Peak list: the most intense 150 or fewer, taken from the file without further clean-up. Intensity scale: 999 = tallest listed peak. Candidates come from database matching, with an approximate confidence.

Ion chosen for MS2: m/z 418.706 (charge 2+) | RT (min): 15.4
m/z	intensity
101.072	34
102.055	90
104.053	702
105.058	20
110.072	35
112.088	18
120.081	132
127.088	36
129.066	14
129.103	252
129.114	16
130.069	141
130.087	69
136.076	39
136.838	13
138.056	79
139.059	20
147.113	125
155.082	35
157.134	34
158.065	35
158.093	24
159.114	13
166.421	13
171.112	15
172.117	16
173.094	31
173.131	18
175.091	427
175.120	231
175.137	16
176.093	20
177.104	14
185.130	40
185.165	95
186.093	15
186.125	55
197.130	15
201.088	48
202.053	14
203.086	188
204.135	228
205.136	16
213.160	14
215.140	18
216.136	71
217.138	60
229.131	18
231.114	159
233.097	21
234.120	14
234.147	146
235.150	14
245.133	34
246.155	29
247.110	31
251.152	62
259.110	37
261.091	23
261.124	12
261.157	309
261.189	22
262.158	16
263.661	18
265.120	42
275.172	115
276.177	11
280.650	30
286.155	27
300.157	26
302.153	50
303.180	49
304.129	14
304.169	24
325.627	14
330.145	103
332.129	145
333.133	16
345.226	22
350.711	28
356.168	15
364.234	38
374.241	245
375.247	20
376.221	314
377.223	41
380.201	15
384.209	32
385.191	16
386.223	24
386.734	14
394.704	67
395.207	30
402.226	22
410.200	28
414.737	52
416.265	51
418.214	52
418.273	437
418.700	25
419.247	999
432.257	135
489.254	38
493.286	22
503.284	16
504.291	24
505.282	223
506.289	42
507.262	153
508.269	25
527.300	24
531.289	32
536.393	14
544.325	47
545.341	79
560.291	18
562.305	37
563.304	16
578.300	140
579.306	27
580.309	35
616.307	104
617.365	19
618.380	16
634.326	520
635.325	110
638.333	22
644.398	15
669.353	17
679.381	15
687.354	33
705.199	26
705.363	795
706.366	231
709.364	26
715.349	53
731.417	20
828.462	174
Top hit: MAEMLGGK [99%]
PTMs: none
Molecular formula: C34H61N9O11S2
Calculated monoisotopic mass: 835.3932 Da
Bond coverage: 7 of 7
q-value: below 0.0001
Protein: Hydrogenase expression/formation protein, putative (DVU_1919, Q72AS2)
Species: Nitratidesulfovibrio vulgaris
Order not fixed by the main ion series: none
Peaks accounted for: 147.11 y1+; 204.14 y2+; 261.16 y3+; 374.24 y4+; 505.28 y5+; 634.33 y6+; 705.36 y7+; 203.09 b2+; 332.13 b3+; 129.10 y1-H2O+; 130.09 y1-NH3+; 186.13 y2-H2O+; 687.35 y7-H2O+; 175.09 a2+; 171.11 internal LG; 173.09 internal AE-CO; 201.09 internal AE; 217.14 internal ML-CO; 233.10 internal EM-CO; 245.13 internal ML; 261.09 internal EM; 302.15 internal MLG; 102.06 imm E; 104.05 imm M; 105.06 imm M 13C; 176.09 a2+ 13C; 262.16 y3+ 13C; 333.13 b3+ 13C; 375.25 y4+ 13C; 506.29 y5+ 13C; 635.33 y6+ 13C; 706.37 y7+ 13C

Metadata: Species in the dataset: Nitratidesulfovibrio vulgaris str. Hildenborough and Methanococcus maripaludis S2. Sample details: material: whole cells; medium: CCMA medium, anaerobic, 37 °C; time: stationary phase. Digestion: trypsin. Fragmentation was carried out by HCD, with Orbitrap Exploris 480 as the instrument.